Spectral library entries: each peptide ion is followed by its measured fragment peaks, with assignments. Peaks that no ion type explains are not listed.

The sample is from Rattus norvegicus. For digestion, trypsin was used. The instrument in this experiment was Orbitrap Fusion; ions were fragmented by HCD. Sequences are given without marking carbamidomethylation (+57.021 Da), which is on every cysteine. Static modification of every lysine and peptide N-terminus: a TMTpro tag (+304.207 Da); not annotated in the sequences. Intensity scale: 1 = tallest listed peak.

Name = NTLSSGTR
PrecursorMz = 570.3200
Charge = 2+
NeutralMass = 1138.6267
|#|m/z|I|assignment|
|:-:|:-:|:-:|:-:|
|1|157.108|0.06|y1-H2O|
|2|158.092|0.33|y1-NH3|
|3|175.119|1.00|y1|
|4|228.098|0.03|int. SGT-H2O|
|5|246.109|0.04|int. SGT|
|6|259.140|0.18|y2-NH3|
|7|276.167|0.08|y2|
|8|305.215|0.13|whole tag|
|9|316.162|0.19|y3-NH3|
|10|333.140|0.05|int. SSGT|
|11|333.188|0.16|y3|
|12|391.263|0.04|a1|
|13|402.210|0.04|y4-H2O|
|14|403.194|0.12|y4-NH3|
|15|419.258|0.26|b1|
|16|420.220|0.15|y4|
|17|489.241|0.03|y5-H2O|
|18|490.226|0.12|y5-NH3|
|19|492.311|0.06|a2|
|20|502.295|0.05|b2-H2O|
|21|507.252|0.15|y5|
|22|520.305|0.48|b2|
|23|561.316|0.08|precursor-H2O²⁺|
|24|561.809|0.07|precursor-NH3²⁺|
|25|603.309|0.05|y6-NH3|
|26|605.395|0.11|a3|
|27|615.379|0.04|b3-H2O|
|28|620.337|0.18|y6|
|29|633.390|0.27|b3|
|30|692.427|0.04|a4|
|31|702.412|0.06|b4-H2O|
|32|720.422|0.17|b4|
|33|721.384|0.13|y7|
|34|789.443|0.06|b5-H2O|
|35|807.455|0.07|b5|
|36|846.464|0.03|b6-H2O|
|37|864.476|0.09|b6|
Estimated confidence: 0.99

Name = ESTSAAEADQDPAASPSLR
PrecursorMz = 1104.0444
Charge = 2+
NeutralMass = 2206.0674
|#|m/z|I|assignment|
|:-:|:-:|:-:|:-:|
|1|175.119|0.07|y1|
|2|185.092|0.02|int. SP|
|3|240.135|0.01|int. PAA|
|4|271.176|0.01|y2-NH3|
|5|288.203|0.01|y2|
|6|305.214|0.04|whole tag|
|7|327.166|0.02|int. PAAS|
|8|406.262|0.04|a1|
|9|424.220|0.01|int. PAASP|
|10|434.257|0.11|b1|
|11|455.261|0.08|y4-NH3|
|12|472.288|0.06|y4|
|13|503.277|0.02|b2-H2O|
|14|521.289|0.03|b2|
|15|542.293|0.02|y5-NH3|
|16|559.319|0.03|y5|
|17|594.342|0.01|a3|
|18|622.336|0.03|b3|
|19|630.356|0.03|y6|
|20|681.373|0.02|a4|
|21|691.357|0.02|b4-H2O|
|22|709.368|0.07|b4|
|23|752.410|0.02|a5|
|24|762.396|0.02|b5-H2O|
|25|780.405|0.04|b5|
|26|780.437|0.03|y8-H2O|
|27|798.446|1.00|y8|
|28|851.442|0.04|b6|
|29|980.485|0.06|b7|
|30|1023.522|0.02|y10-H2O|
|31|1024.510|0.01|y10-NH3|
|32|1041.531|0.09|y10|
|33|1051.525|0.02|b8|
|34|1095.537|0.01|precursor-NH3²⁺|
|35|1156.557|0.01|y11|
|36|1166.549|0.04|b9|
|37|1227.591|0.03|y12|
|38|1356.635|0.01|y13|
|39|1391.620|0.01|b11-H2O|
|40|1409.634|0.04|b11|
|41|1427.676|0.01|y14|
|42|1498.710|0.01|y15|
Estimated confidence: 0.99

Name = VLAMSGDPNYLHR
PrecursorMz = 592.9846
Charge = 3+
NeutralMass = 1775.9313
|#|m/z|I|assignment|
|:-:|:-:|:-:|:-:|
|1|136.076|0.24|imm. Y|
|2|145.061|0.10|int. SG|
|3|158.093|0.10|y1-NH3|
|4|175.119|0.58|y1|
|5|184.109|0.11|int. PN-CO|
|6|191.085|0.03|int. MS-CO|
|7|212.103|0.40|int. PN|
|8|213.087|0.07|int. DP|
|9|219.080|0.03|int. MS|
|10|223.156|0.10|int. LH-CO|
|11|251.151|0.11|int. LH|
|12|260.088|0.09|int. SGD|
|13|295.152|0.14|y2-NH3|
|14|305.215|0.48|whole tag|
|15|312.178|0.16|y2|
|16|375.167|0.17|int. PNY|
|17|376.289|0.25|a1|
|18|400.215|0.11|y6²⁺|
|19|404.284|0.82|b1|
|20|408.236|0.05|y3-NH3|
|21|425.263|0.19|y3|
|22|488.252|0.05|int. PNYL|
|23|489.373|0.06|a2|
|24|517.368|0.88|b2|
|25|560.410|0.09|a3|
|26|588.327|0.21|y4|
|27|588.405|1.00|b3|
|28|625.310|0.03|int. PNYLH|
|29|685.344|0.10|y5-NH3|
|30|702.369|0.24|y5|
|31|719.443|0.14|b4|
|32|782.395|0.10|y6-NH3|
|33|799.422|0.87|y6|
|34|978.528|0.08|b7|
|35|1058.501|0.08|y9|
Estimated confidence: 0.99

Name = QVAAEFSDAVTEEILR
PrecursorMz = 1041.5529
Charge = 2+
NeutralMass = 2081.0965
|#|m/z|I|assignment|
|:-:|:-:|:-:|:-:|
|1|120.081|0.53|imm. F|
|2|158.093|0.08|y1-NH3|
|3|175.119|0.60|y1|
|4|305.215|0.80|whole tag|
|5|401.287|0.24|y3|
|6|405.278|0.20|a1|
|7|433.273|1.00|b1|
|8|504.347|0.14|a2|
|9|530.329|0.31|y4|
|10|532.342|0.51|b2|
|11|603.379|0.34|b3|
|12|674.417|0.17|b4|
|13|803.457|0.28|b5|
|14|930.524|0.70|y8|
|15|950.527|0.12|b6|
|16|1279.656|0.15|y11|
|17|1408.699|0.11|y12|
|18|1550.767|0.21|y14|
|19|1649.836|0.18|y15|
Estimated confidence: 0.99

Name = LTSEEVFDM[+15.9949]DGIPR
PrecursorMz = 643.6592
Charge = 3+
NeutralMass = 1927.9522
|#|m/z|I|assignment|
|:-:|:-:|:-:|:-:|
|1|120.081|0.90|imm. F|
|2|157.109|0.02|y1-H2O|
|3|158.093|0.06|y1-NH3|
|4|171.077|0.06|int. TS-H2O|
|5|175.119|0.38|y1|
|6|189.087|0.04|int. TS|
|7|199.072|0.15|int. SE-H2O|
|8|217.082|0.08|int. SE|
|9|231.098|0.02|int. EE-CO|
|10|235.108|0.05|int. FD-CO|
|11|241.082|0.07|int. EE-H2O|
|12|254.162|0.05|y2-H2O|
|13|255.146|0.54|y2-NH3|
|14|259.093|0.05|int. EE|
|15|263.070|0.12|int. DM[+15.9949]|
|16|263.103|0.08|int. FD|
|17|272.172|0.95|y2|
|18|305.215|0.17|whole tag|
|19|320.092|0.03|int. M[+15.9949]DG|
|20|328.115|0.02|int. SEE-H2O|
|21|346.125|0.02|int. SEE|
|22|362.172|0.03|int. VFD|
|23|378.097|0.04|int. DM[+15.9949]D|
|24|385.256|0.06|y3|
|25|390.304|0.17|a1|
|26|410.139|0.03|int. FDM[+15.9949]|
|27|418.299|0.55|b1|
|28|435.119|0.03|int. DM[+15.9949]DG|
|29|442.278|0.97|y4|
|30|491.352|0.03|a2|
|31|501.337|0.10|b2-H2O|
|32|519.348|0.38|b2|
|33|525.166|0.03|int. FDM[+15.9949]D|
|34|540.279|0.02|y5-NH3|
|35|557.306|0.21|y5|
|36|578.385|0.05|a3|
|37|588.369|0.30|b3-H2O|
|38|606.380|0.29|b3|
|39|640.343|0.41|y6-CH4SO|
|40|704.342|0.09|y6|
|41|707.427|0.18|a4|
|42|717.412|0.10|b4-H2O|
|43|735.422|0.74|b4|
|44|755.370|0.44|y7-CH4SO|
|45|819.368|0.14|y7|
|46|836.470|0.26|a5|
|47|846.454|0.05|b5-H2O|
|48|864.465|1.00|b5|
|49|902.438|0.47|y8-CH4SO|
|50|935.541|0.05|a6|
|51|963.534|0.12|b6|
|52|966.436|0.08|y8|
|53|1001.508|0.09|y9-CH4SO|
Estimated confidence: 0.99